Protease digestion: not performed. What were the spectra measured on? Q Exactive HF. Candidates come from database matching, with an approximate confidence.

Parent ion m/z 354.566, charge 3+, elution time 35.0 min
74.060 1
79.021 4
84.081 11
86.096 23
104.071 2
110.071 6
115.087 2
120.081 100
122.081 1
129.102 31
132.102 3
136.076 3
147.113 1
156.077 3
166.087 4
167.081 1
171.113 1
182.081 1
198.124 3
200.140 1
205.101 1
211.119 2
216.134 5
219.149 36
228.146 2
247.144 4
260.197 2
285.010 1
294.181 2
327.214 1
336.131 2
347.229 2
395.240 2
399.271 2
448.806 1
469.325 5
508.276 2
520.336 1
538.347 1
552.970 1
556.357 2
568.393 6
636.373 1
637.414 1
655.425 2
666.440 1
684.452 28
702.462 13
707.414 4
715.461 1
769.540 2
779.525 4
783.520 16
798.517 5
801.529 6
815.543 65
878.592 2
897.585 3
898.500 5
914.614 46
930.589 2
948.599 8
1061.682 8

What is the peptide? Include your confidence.
#1 FVARIKSKL (confidence 99%)

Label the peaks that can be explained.
120.081 (immonium F), 815.543 (y7), 914.614 (y8), 219.149 (a2), 86.096 (immonium L/I), 84.081 (immonium K-NH3), 1061.682 (parent), 216.134 (internal KS), 469.325 (internal ARIK), 798.517 (y7-NH3), 247.144 (b2), 897.585 (y8-NH3), 198.124 (internal KS-H2O), 132.102 (y1), 399.271 (y7-H2O++), 260.197 (y2), 930.589 (b8), 347.229 (y3), 228.146 (internal AR), 171.113 (internal VA), 715.461 (b6), 448.806 (y8-H2O++), 327.214 (internal VAR)

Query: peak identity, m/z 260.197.
m/z 260.197 is labelled y2, which refers to the last 2 residues (KL), charge 1+.

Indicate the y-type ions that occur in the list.
y1, y2, y3, y7 and y8.